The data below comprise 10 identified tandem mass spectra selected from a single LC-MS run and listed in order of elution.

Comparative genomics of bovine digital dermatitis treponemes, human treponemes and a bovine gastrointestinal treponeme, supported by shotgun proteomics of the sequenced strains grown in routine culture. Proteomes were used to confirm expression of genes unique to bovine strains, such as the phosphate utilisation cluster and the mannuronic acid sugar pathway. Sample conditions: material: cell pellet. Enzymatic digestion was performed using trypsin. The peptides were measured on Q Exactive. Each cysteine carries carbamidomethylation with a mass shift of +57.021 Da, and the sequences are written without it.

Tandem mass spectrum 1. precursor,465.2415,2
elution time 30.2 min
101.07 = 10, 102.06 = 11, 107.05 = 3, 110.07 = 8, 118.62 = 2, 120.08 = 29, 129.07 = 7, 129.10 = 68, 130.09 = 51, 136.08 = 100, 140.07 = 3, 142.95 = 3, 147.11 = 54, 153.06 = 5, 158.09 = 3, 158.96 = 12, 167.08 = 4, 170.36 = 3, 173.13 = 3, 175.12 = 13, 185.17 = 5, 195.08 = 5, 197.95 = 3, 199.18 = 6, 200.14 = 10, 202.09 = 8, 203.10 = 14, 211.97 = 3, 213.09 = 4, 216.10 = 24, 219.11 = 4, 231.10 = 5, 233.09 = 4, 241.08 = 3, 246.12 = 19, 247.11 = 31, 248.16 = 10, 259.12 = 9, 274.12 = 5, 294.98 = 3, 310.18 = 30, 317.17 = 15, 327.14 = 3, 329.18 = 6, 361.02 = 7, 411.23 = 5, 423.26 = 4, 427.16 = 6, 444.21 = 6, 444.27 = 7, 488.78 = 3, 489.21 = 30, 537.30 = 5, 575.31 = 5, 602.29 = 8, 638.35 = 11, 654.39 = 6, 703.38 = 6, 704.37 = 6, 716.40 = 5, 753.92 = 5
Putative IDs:
1) QYTNLYK	99%
Mods: none
Mass error: +3.2 ppm
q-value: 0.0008
Fragment annotation:
- Y immonium, 136.08
- y1-18, 129.10
- y1, 147.11
- y1-17, 130.09
- y2, 310.18
- b4-18, 489.21
- TN internal, 216.10
- y5, 638.35
- a1, 101.07
- b5-18, 602.29
- TNL internal, 329.18
- y4, 537.30
- b2-18, 274.12
- y3, 423.26

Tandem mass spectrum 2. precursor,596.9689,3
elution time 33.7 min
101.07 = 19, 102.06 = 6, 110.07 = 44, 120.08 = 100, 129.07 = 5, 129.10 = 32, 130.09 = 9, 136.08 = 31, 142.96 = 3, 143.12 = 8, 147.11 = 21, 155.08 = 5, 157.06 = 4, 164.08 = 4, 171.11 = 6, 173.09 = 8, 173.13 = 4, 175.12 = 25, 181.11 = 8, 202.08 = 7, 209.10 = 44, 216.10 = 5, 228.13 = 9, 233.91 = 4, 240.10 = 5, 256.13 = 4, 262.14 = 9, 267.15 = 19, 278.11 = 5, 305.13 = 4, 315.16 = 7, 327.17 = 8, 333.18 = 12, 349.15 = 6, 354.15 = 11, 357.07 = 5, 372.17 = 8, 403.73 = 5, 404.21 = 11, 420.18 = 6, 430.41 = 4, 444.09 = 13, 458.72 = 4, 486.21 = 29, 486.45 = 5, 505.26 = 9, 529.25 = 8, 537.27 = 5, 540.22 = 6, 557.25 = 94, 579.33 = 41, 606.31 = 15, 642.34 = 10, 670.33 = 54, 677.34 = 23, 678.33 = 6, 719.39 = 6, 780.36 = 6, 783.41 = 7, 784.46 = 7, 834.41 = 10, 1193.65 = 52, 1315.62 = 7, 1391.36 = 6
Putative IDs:
1) HAYNAIINSQATTAADK	99%
Mods: none
Mass error: +2.6 ppm
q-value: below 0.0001
Fragment annotation:
- b5, 557.25
- b6, 670.33
- H immonium, 110.07
- b2, 209.10
- y1-18, 129.10
- Y immonium, 136.08
- b4, 486.21
- y7, 677.34
- y1, 147.11
- Q immonium, 101.07
- y6, 606.31
- y3, 333.18
- b3-18, 354.15
- y4, 404.21
- a6, 642.34
- y1-17, 130.09
- y5, 505.26
- IN internal, 228.13
- y2, 262.14
- b3, 372.17
- a2, 181.11
- a5, 529.25
- AT internal, 173.09
- b7, 783.41
- y3-18, 315.16
- NS internal, 202.08
- b5-17, 540.22
- AYN internal, 349.15
- AYNA internal, 420.18
- YN internal, 278.11
- SQ internal, 216.10
- AT-18 internal, 155.08

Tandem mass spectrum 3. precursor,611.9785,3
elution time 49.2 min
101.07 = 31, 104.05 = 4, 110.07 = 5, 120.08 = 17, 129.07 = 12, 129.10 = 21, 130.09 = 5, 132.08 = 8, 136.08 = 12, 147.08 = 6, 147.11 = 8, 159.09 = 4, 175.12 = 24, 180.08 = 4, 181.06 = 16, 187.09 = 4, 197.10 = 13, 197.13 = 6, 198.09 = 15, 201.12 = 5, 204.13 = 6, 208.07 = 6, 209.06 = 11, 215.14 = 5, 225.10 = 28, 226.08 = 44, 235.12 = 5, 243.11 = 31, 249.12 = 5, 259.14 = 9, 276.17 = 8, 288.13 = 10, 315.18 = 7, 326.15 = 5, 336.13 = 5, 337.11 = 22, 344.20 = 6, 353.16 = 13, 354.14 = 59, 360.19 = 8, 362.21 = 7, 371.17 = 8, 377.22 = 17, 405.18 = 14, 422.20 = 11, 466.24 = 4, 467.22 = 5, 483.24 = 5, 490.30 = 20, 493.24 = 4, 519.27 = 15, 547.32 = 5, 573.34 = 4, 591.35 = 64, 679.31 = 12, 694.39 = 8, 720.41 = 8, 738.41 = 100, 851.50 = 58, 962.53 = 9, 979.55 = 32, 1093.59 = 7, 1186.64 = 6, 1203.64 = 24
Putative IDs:
1) TWIDKQGNVLGEMGTGK	90%
Mods: none
Mass error: +2.5 ppm
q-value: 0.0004
Fragment annotation:
- y1-18, 129.10
- y7, 679.31
- b2, 288.13
- y1, 147.11
- y4, 362.21
- y4-18, 344.20
- y2, 204.13
- y1-17, 130.09
- M immonium, 104.05
- y5, 493.24
- W immonium, 159.09
Probable second peptide in the scan: QNQLFTLTTR (2+, m/z 611.33): y1 175.12, b2 243.11, y2 276.17, b3 371.17, y3 377.22, y4 490.30, y5 591.35, y6 738.41, y7 851.50, y8 979.55, y9 1093.59

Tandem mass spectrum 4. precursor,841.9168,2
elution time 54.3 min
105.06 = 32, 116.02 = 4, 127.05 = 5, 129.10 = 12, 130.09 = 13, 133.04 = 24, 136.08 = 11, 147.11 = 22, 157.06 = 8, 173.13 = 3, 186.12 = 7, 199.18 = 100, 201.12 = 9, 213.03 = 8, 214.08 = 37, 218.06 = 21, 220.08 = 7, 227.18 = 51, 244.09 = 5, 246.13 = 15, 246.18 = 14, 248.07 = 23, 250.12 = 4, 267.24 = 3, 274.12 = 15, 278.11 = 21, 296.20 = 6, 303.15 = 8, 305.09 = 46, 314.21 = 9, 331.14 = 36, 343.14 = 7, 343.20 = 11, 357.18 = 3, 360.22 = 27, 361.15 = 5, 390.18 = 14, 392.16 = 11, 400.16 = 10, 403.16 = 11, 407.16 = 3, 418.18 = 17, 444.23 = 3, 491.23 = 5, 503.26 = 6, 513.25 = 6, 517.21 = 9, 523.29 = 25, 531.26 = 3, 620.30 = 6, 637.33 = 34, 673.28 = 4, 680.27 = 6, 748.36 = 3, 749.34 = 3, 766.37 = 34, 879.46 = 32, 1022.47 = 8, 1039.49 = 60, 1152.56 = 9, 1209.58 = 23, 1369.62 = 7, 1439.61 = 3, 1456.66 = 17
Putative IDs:
1) ILSCGLCLENYNVK	99%
Mods: only the fixed ones
Mass error: +1.4 ppm
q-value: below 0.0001
Fragment annotation:
- a2, 199.18
- y8, 1039.49
- b2, 227.18
- SCG internal, 305.09
- CGL internal, 331.14
- y6, 766.37
- y5, 637.33
- y7, 879.46
- y3, 360.22
- y4, 523.29
- C(cam) immonium, 133.04
- y10, 1209.58
- SC internal, 248.07
- y1, 147.11
- NY internal, 278.11
- CG internal, 218.06
- LSCG internal, 418.18
- y12, 1456.66
- LC-28 internal, 246.13
- LC internal, 274.12
- y2, 246.18
- y1-17, 130.09
- y1-18, 129.10
- Y immonium, 136.08
- NYN internal, 392.16
- CLE internal, 403.16
- y3-17, 343.20
- LS internal, 201.12
- b3, 314.21
- y9, 1152.56
- CLEN internal, 517.21
- y8-17, 1022.47
- LSC-18 internal, 343.14
- SC-28 internal, 220.08
- y11, 1369.62
- y5-17, 620.30
- a5, 503.26
- b3-18, 296.20
- b5-18, 513.25
- LSC internal, 361.15
- NYNV internal, 491.23
- EN internal, 244.09
- NY-28 internal, 250.12
- b5, 531.26
- y6-18, 748.36
- y6-17, 749.34
- GLCL internal, 444.23
- y12-17, 1439.61
- LEN internal, 357.18
- ENY internal, 407.16
- LS-28 internal, 173.13

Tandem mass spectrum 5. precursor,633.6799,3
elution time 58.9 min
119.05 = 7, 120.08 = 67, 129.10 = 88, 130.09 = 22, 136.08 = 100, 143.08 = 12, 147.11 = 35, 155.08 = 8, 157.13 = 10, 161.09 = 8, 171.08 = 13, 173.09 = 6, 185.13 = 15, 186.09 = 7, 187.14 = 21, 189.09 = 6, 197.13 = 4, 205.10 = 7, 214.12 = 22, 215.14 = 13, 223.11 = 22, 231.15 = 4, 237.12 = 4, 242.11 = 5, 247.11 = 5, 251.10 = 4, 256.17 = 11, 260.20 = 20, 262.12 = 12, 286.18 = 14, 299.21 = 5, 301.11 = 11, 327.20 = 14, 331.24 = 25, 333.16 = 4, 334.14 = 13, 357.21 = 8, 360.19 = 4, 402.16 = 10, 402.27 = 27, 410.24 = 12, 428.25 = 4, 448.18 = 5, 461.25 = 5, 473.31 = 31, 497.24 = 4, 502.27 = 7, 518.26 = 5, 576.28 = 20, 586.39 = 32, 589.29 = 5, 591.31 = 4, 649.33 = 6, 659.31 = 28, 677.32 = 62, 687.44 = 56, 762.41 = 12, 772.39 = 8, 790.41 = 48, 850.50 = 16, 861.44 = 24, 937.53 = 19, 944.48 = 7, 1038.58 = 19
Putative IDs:
1) KFGGADTLATSYTLAAALK	99%
Mods: none
Mass error: +1.5 ppm
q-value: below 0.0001
Fragment annotation:
- Y immonium, 136.08
- y1-18, 129.10
- F immonium, 120.08
- b7, 677.32
- y7, 687.44
- b8, 790.41
- y1, 147.11
- y6, 586.39
- y5, 473.31
- b7-18, 659.31
- y4, 402.27
- y3, 331.24
- b9, 861.44
- y1-17, 130.09
- SY-28 internal, 223.11
- AAA internal, 214.12
- TL-28 internal, 187.14
- y2, 260.20
- b6, 576.28
- y9, 937.53
- y10, 1038.58
- y8, 850.50
- LA internal, 185.13
- LAAA internal, 327.20
- TLA internal, 286.18
- TS-18 internal, 171.08
- TL internal, 215.14
- a8, 762.41
- FGG internal, 262.12
- AA internal, 143.08
- LAA internal, 256.17
- GGAD internal, 301.11
- LA-28 internal, 157.13
- TS-28 internal, 161.09
- b8-18, 772.39
- AT-18 internal, 155.08
- TLAA internal, 357.21
- FG internal, 205.10
- b10-18, 944.48
- GGA internal, 186.09
- a7, 649.33
- AT internal, 173.09
- TS internal, 189.09
- b5, 461.25
- FGGA internal, 333.16
- TL-18 internal, 197.13
- SY internal, 251.10

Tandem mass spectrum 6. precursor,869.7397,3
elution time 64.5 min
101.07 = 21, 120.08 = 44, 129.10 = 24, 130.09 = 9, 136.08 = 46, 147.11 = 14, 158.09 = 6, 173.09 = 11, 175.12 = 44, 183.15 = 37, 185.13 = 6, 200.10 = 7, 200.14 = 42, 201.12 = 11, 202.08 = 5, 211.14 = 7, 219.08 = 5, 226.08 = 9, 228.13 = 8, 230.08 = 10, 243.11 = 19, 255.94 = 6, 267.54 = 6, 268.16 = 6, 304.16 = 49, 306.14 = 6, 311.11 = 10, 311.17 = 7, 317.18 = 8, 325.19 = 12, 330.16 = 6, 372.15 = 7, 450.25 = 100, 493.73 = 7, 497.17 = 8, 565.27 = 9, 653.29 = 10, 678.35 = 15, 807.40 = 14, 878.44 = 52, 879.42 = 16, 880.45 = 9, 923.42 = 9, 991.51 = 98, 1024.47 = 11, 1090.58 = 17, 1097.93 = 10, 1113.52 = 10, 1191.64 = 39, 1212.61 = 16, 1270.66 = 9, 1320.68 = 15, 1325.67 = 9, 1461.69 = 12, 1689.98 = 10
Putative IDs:
1) YM[+15.9949]ADTNFTSVPLGGLTAQAYADER	90%
Mods: oxidation on M2
Mass error: +0.5 ppm
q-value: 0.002
Fragment annotation:
- y2, 304.16
- Y immonium, 136.08
- y1, 175.12
- F immonium, 120.08
- Q immonium, 101.07
- PLGG internal, 325.19
- y9, 1024.47
- y5, 653.29
- b2, 311.11
- y8, 923.42
- LGG internal, 228.13
- b4, 497.17
- PLG internal, 268.16
- y1-17, 158.09

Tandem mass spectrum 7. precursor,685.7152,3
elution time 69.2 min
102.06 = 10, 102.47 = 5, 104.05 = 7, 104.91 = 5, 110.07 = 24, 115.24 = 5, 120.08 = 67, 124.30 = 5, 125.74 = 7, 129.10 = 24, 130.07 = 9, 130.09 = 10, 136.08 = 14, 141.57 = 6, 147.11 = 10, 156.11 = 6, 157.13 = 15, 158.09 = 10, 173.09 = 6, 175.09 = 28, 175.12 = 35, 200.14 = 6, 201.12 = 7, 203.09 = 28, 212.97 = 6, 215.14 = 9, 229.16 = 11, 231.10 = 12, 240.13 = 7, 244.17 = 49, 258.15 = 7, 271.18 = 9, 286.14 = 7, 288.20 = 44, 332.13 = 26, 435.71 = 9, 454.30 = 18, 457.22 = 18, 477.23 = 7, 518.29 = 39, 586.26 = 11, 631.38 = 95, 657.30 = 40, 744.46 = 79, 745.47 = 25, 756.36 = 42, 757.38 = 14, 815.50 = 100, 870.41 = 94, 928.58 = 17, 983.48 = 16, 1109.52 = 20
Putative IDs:
1) TAFHEAVNLGSLAIITEIR	99%
Mods: none
Mass error: +3.8 ppm
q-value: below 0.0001
Fragment annotation:
- y7, 815.50
- y5, 631.38
- b8, 870.41
- y6, 744.46
- F immonium, 120.08
- y2, 288.20
- b7, 756.36
- b6, 657.30
- y4, 518.29
- y1, 175.12
- H immonium, 110.07
- b11-18, 1109.52
- b4, 457.22
- y8, 928.58
- b9, 983.48
- TE internal, 231.10
- b5, 586.26
- E immonium, 102.06
- y1-17, 158.09
- b8^2+, 435.71
- y2-17, 271.18
- IT internal, 215.14
- SL internal, 201.12
- LGS internal, 258.15
- b2, 173.09

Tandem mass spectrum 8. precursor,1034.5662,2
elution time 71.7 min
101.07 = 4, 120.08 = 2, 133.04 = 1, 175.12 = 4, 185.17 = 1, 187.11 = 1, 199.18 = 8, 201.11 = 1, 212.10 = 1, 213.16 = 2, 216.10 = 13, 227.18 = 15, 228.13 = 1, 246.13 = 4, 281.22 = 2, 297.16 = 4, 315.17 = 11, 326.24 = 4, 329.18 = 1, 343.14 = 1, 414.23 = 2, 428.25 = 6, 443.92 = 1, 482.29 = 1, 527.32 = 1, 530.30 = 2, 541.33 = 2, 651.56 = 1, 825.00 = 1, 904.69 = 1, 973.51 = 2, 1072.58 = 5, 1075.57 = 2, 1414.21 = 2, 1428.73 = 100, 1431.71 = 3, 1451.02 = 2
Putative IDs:
1) ILVSQVPGGMLSNLENQLR	90%
Mods: none
Mass error: +1.5 ppm
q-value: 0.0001
Fragment annotation:
- y13, 1428.73
- b2, 227.18
- SQ internal, 216.10
- VSQ internal, 315.17
- a2, 199.18
- LVSQ internal, 428.25
- b3, 326.24
- Q immonium, 101.07
- y1, 175.12
- VSQ-18 internal, 297.16
- y4, 530.30
- b5, 541.33
- LV internal, 213.16
- y8, 973.51
- VSQV internal, 414.23
- VS internal, 187.11
- PGGM internal, 343.14
- PGG internal, 212.10
- LV-28 internal, 185.17
- QV internal, 228.13

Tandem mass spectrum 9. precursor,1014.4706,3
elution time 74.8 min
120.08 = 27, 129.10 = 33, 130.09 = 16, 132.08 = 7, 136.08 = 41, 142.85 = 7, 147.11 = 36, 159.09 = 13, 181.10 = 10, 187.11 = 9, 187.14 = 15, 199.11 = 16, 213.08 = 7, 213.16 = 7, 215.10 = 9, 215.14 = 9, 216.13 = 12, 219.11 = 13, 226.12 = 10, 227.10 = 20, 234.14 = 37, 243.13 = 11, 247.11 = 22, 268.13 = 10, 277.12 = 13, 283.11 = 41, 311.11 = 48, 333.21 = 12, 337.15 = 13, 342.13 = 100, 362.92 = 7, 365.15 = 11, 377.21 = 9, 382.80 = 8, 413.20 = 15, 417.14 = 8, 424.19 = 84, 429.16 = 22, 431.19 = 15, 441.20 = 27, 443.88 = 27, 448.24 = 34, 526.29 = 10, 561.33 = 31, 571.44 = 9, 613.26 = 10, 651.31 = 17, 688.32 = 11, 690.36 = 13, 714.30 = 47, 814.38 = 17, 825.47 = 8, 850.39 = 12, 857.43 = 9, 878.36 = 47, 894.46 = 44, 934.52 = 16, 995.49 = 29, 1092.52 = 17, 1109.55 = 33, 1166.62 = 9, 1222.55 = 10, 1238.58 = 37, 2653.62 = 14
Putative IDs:
1) M[+15.9949]YLAGYYPTSSPEDVLENTGFELDVSK	99%
Mods: oxidation on M1
Mass error: +0.0 ppm
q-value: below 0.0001
Fragment annotation:
- PED internal, 342.13
- b3, 424.19
- b2, 311.11
- b7, 878.36
- y8, 894.46
- Y immonium, 136.08
- a2, 283.11
- y2, 234.14
- y11, 1238.58
- y1, 147.11
- y4, 448.24
- y10, 1109.55
- y1-18, 129.10
- y5, 561.33
- y9, 995.49
- F immonium, 120.08
- PEDV internal, 441.20
- b2-64, 247.11
- SPED internal, 429.16
- PE internal, 227.10
- b6-64, 651.31
- b7-64, 814.38
- y10-17, 1092.52
- PT internal, 199.11
- y1-17, 130.09
- FE internal, 277.12
- y6, 690.36
- y2-18, 216.13
- y3, 333.21
- LE internal, 243.13
- PT-18 internal, 181.10
- LE-28 internal, 215.14
- DV internal, 215.10
- VS internal, 187.11
- VL internal, 213.16

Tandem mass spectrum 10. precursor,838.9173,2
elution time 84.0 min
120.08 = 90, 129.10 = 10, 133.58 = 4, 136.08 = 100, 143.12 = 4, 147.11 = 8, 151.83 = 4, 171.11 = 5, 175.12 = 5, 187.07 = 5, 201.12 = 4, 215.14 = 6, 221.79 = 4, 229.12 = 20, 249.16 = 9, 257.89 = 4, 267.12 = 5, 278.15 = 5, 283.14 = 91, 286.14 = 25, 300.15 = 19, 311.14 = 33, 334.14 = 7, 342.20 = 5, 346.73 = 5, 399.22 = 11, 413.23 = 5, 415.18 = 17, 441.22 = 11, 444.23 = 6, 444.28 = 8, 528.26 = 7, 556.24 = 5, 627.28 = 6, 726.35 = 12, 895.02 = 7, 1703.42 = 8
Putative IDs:
1) FYIDAVEIVADYMK	99%
Mods: none
Mass error: +2.0 ppm
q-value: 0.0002
Fragment annotation:
- Y immonium, 136.08
- a2, 283.14
- b2, 311.14
- DAV internal, 286.14
- ID internal, 229.12
- IDA internal, 300.15
- DAVE internal, 415.18
- y6, 726.35
- y3, 441.22
- IDAV internal, 399.22
- y1-18, 129.10
- y1, 147.11
- y5, 627.28
- y2, 278.15
- y4, 556.24
- DA internal, 187.07
- AV internal, 171.11
- VEI internal, 342.20
- ID-28 internal, 201.12
- AV-28 internal, 143.12